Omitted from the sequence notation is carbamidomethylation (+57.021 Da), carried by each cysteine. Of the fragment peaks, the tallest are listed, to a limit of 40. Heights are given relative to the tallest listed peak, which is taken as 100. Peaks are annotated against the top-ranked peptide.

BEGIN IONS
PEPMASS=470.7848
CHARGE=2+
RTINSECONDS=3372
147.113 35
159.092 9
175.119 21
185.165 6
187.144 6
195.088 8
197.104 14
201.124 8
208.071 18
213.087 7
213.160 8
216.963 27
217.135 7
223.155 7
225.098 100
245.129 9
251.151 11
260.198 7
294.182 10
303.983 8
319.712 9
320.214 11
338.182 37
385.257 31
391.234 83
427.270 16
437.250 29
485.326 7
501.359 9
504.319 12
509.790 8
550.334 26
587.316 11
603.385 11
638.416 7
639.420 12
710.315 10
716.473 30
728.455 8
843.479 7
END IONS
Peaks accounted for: {"y1": 147.113, "int(IV-CO)": 185.165, "a2": 197.104, "int(IV)": 213.160, "int(PF-CO)": 217.135, "int(HI-CO)": 223.155, "b2": 225.098, "int(PF)": 245.129, "int(HI)": 251.151, "y2": 294.182, "b3": 338.182, "y3": 391.234, "y7++": 427.270, "b4": 437.250, "y4": 504.319, "b5": 550.334, "y5": 603.385, "y6": 716.473}
Best candidate: SHIVIPFK (firm)
Mods: none | Elemental formula: C46H73N11O10 | Calculated monoisotopic mass: 939.5542 Da | Mass error: +0.9 ppm | Bonds covered: 7 of 7 | Organism: Bos taurus | Residues whose order the peaks leave open: none

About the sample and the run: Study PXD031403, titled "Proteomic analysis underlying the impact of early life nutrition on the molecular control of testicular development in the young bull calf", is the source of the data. The sample originates from Bos taurus. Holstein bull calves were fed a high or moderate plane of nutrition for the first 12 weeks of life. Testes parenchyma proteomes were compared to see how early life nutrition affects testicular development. The sample: material: testes parenchyma. The peptides result from digestion with trypsin. The instrument in this experiment was Q Exactive; ions were fragmented by HCD.